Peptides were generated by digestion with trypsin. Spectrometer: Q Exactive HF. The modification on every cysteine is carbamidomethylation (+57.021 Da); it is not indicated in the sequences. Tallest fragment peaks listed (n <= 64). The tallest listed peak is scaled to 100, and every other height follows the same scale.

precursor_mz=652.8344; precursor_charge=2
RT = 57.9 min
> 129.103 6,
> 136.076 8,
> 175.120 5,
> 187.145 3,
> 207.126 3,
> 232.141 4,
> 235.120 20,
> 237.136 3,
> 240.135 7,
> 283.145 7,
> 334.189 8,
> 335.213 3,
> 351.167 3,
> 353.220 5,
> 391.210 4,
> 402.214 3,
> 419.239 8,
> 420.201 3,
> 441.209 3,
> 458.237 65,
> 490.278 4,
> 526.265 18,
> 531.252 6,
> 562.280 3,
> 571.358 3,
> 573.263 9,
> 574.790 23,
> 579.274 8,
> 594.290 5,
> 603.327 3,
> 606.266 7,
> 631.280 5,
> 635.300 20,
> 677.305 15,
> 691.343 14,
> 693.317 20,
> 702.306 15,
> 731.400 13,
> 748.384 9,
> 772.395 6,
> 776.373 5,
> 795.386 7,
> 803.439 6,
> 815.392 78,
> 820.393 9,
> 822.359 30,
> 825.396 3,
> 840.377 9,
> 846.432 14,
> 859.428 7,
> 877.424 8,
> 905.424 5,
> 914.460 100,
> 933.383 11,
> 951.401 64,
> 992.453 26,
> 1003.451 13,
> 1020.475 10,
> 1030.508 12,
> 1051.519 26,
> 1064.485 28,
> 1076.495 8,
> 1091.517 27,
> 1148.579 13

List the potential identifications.
GVPHVLEDPEGR 99%

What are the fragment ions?
y8 914.46
y7 815.39
y4 458.24
y9 1051.52
y10^2+ 574.79
internal-PH 235.12
y9^2+ 526.27
y6 702.31
internal-PHVLED 691.34
y10 1148.58
y5 573.26
internal-VPH 334.19
a2 129.10
y1 175.12
y2 232.14
b4 391.21
b5 490.28
internal-PH-CO 207.13
y4-NH3 441.21
internal-HV 237.14